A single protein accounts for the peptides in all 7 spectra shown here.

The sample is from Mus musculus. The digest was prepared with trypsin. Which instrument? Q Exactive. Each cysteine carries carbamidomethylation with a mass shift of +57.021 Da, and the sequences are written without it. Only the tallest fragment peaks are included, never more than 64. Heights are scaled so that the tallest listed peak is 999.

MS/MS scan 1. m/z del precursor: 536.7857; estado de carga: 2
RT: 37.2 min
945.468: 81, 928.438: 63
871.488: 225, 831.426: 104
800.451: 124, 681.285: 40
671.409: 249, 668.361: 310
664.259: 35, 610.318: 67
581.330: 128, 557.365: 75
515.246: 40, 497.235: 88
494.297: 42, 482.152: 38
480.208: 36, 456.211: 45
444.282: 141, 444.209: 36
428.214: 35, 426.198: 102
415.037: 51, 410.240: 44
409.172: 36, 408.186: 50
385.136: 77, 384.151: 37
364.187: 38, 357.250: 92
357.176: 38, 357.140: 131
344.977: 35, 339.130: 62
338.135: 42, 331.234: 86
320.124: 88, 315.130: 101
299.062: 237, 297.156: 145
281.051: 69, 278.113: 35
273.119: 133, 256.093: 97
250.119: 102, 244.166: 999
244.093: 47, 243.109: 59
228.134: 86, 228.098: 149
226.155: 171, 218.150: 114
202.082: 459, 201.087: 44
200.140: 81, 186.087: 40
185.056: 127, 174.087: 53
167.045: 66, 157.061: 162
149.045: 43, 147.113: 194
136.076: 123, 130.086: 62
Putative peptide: SNAENISIPK (confident)
Fragment assignments:
- 130.086: y1-NH3
- 147.113: y1
- 174.087: a2
- 185.056: b2-NH3
- 186.087: int NA
- 200.140: int NI-CO
- 201.087: int AE
- 202.082: b2
- 226.155: y2-H2O
- 228.134: int NI
- 244.093: int EN
- 244.166: y2
- 256.093: b3-NH3
- 273.119: b3
- 315.130: int NAE
- 357.176: int ENI
- 357.250: y3
- 384.151: b4-H2O
- 385.136: b4-NH3
- 428.214: int AENI
- 444.209: int ENIS
- 444.282: y4
- 557.365: y5
- 671.409: y6
- 800.451: y7
- 871.488: y8

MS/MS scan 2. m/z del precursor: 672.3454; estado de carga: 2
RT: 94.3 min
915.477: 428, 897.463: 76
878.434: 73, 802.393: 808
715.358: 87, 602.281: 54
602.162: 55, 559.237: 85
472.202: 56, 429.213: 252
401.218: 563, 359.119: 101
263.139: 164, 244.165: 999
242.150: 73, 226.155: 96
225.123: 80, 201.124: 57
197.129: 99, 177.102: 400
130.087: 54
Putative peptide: [Gln->pyro-Glu]-QIGFLSLQDDPK (confident)
Fragment assignments:
- 130.087: y1-NH3
- 197.129: a2
- 201.124: int LS
- 225.123: b2
- 226.155: y2-H2O
- 242.150: int LQ
- 244.165: y2
- 359.119: int QDD
- 401.218: a4
- 429.213: b4
- 472.202: int LQDD
- 602.281: y5
- 715.358: y6
- 802.393: y7
- 897.463: y8-H2O
- 915.477: y8

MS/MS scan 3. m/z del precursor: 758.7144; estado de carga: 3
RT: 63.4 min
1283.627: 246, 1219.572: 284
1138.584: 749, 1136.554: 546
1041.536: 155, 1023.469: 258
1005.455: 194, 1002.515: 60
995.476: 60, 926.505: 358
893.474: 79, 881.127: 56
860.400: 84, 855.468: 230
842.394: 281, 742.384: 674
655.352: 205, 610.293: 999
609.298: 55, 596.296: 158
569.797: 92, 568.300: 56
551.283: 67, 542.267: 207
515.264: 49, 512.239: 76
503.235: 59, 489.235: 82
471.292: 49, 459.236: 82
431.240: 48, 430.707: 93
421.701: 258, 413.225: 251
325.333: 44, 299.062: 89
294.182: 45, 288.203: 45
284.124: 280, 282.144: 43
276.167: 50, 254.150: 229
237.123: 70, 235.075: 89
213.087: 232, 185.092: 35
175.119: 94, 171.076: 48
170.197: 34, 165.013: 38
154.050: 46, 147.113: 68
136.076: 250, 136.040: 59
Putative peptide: [Gln->pyro-Glu]-QPLHHYTYLPDALSLEHTR (confident)
Fragment assignments:
- 136.076: imm(Y)
- 175.119: y1
- 185.092: int PD-CO
- 213.087: int PD
- 276.167: y2
- 284.124: int PDA
- 294.182: a3
- 413.225: y3
- 421.701: b7-H2O^2
- 430.707: b7^2
- 431.240: a4
- 459.236: b4
- 489.235: int YLPD
- 503.235: b8-H2O^2
- 512.239: b8^2
- 542.267: y4
- 568.300: a5
- 569.797: y10^2
- 596.296: b5
- 655.352: y5
- 742.384: y6
- 842.394: b7-H2O
- 855.468: y7
- 860.400: b7
- 926.505: y8
- 995.476: a8
- 1005.455: b8-H2O
- 1023.469: b8
- 1041.536: y9
- 1136.554: b9
- 1138.584: y10

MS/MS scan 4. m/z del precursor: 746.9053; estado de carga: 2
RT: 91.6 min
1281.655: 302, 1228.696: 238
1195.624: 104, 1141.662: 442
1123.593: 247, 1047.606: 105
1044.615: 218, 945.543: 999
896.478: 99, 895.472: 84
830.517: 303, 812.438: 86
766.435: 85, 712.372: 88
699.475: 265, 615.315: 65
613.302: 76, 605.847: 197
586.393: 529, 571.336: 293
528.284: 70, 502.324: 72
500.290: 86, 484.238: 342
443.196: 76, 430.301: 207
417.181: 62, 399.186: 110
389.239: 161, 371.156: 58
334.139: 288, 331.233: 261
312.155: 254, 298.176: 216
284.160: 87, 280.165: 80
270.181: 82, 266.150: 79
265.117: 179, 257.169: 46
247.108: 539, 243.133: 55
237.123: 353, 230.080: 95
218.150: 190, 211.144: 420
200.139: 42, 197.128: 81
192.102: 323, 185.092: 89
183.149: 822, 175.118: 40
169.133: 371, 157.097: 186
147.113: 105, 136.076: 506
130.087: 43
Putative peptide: YTSPVDMLGVVLAK (confident)
Fragment assignments:
- 130.087: y1-NH3
- 136.076: imm(Y)
- 147.113: y1
- 157.097: int GV
- 169.133: int PV-CO
- 185.092: int SP
- 197.128: int PV
- 200.139: y2-H2O
- 218.150: y2
- 237.123: a2
- 247.108: b2-H2O
- 265.117: b2
- 266.150: int SPV-H2O
- 270.181: int LGV
- 284.160: int SPV
- 312.155: int PVD
- 331.233: y3
- 334.139: b3-H2O
- 399.186: int SPVD
- 417.181: int DMLG
- 430.301: y4
- 443.196: int PVDM
- 571.336: y11^2
- 586.393: y6
- 605.847: y12-H2O^2
- 613.302: int PVDMLG
- 699.475: y7
- 830.517: y8
- 945.543: y9
- 1044.615: y10
- 1141.662: y11
- 1228.696: y12

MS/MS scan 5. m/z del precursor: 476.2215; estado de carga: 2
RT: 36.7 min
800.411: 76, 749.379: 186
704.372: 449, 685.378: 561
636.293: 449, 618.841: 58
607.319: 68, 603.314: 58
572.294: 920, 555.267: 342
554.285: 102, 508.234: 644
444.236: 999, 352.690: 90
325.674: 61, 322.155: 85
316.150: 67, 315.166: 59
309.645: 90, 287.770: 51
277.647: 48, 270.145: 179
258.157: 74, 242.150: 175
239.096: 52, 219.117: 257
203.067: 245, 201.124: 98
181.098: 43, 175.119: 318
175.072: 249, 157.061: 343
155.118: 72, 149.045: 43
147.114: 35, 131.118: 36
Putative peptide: SDLQWM[Oxidation]R (confident)
Fragment assignments:
- 175.072: a2
- 175.119: y1
- 203.067: b2
- 258.157: y2-CH4SO
- 316.150: b3
- 322.155: y2
- 444.236: y3-CH4SO
- 508.234: y3
- 572.294: y4-CH4SO
- 636.293: y4
- 685.378: y5-CH4SO
- 749.379: y5
- 800.411: y6-CH4SO

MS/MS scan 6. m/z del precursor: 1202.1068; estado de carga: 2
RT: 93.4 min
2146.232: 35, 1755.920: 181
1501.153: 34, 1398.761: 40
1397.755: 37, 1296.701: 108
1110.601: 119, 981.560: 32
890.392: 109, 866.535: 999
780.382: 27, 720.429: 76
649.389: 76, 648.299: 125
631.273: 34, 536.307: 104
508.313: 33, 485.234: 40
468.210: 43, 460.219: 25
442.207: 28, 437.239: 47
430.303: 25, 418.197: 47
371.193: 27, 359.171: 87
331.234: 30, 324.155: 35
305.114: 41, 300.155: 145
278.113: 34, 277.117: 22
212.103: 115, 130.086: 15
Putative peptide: DALANYPNFTSVEDPPEIVLAK (confident)
Fragment assignments:
- 130.086: y1-NH3
- 212.103: int PN
- 278.113: int NY
- 300.155: b3
- 324.155: int PPE
- 331.234: y3
- 359.171: int PNF
- 371.193: b4
- 430.303: y4
- 437.239: int PPEI
- 460.219: int PNFT
- 468.210: b5-NH3
- 485.234: b5
- 536.307: int PPEIV
- 631.273: b6-NH3
- 648.299: b6
- 649.389: int PPEIVL
- 866.535: y8
- 981.560: y9
- 1110.601: y10
- 1296.701: y12
- 1397.755: y13
- 1398.761: y13 iso1
- 1755.920: y16

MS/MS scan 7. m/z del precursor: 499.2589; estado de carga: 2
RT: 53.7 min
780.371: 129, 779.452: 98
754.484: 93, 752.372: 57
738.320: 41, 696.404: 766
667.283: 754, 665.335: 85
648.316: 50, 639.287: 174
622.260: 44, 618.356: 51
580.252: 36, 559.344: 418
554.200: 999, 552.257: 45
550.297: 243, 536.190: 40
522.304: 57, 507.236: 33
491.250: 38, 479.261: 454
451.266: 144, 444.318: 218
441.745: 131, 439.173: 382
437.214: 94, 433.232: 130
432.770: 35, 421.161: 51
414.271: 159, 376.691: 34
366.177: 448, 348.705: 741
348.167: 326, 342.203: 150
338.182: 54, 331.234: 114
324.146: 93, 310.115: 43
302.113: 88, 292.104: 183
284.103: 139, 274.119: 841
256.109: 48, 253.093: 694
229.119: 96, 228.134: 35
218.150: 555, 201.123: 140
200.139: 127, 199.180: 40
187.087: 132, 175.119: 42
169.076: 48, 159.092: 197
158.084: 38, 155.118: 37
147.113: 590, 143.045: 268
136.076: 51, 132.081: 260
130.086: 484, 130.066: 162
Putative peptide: DWHDLIAK (confident)
Fragment assignments:
- 130.086: y1-NH3
- 147.113: y1
- 159.092: imm(W)
- 200.139: y2-H2O
- 201.123: y2-NH3
- 218.150: y2
- 229.119: int DL
- 253.093: int HD
- 274.119: a2
- 284.103: b2-H2O
- 302.113: b2
- 324.146: int WH
- 331.234: y3
- 342.203: int DLI
- 348.705: y6^2
- 366.177: int HDL
- 421.161: b3-H2O
- 433.232: y7-NH3^2
- 439.173: b3
- 441.745: y7^2
- 444.318: y4
- 479.261: int HDLI
- 536.190: b4-H2O
- 552.257: int WHDL
- 554.200: b4
- 559.344: y5
- 639.287: a5
- 667.283: b5
- 696.404: y6
- 752.372: a6
- 780.371: b6

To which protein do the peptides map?
Nebulin (Neb, A0A571BF58).